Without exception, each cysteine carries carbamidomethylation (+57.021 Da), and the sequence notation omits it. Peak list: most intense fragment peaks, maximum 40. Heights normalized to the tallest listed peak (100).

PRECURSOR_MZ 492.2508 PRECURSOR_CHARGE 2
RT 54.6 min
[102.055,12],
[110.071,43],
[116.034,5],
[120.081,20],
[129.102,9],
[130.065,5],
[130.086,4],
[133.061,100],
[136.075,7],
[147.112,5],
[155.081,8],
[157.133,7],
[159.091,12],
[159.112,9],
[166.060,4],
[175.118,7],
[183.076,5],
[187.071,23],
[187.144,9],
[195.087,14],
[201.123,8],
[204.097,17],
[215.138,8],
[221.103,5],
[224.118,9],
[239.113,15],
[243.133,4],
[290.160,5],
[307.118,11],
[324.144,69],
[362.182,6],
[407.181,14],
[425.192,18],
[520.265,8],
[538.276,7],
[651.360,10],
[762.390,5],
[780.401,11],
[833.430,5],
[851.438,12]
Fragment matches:
133.061  y1
204.097  y2
324.144  b2
425.192  b3
538.276  b4
651.360  b5
780.401  b6
851.438  b7
116.034  y1-NH3
187.071  y2-NH3
407.181  b3-H2O
520.265  b4-H2O
762.390  b6-H2O
833.430  b7-H2O
187.144  int TL-CO
215.138  int TL
221.103  int HT-H2O
239.113  int HT
243.133  int IE
102.055  Imm-E
110.071  Imm-H
159.091  Imm-W
ID: WHTLIEAN (0.99)
PTMs: none
Formula: C45H66N12O13
Theoretical neutral mass: 982.4872 Da
Cleavages seen: 6 of 7
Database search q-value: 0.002
From protein: Small ribosomal subunit protein eS1 (Bma-rps-1, A8PJ38)
Location: 114-121
Organism: Brugia malayi
Stretches of unproven order: W1-H2

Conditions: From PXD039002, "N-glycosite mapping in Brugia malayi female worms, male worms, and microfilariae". The sample was prepared from Brugia malayi. Conditions of this sample: material: microfilariae; time: microfilariae; treatment: PNGase F deglycosylation in 18O water; extract: total tryptic peptides (no enrichment). Enzyme used for proteolysis: trypsin. The fragmentation method was HCD, and the measurements were made on Q Exactive.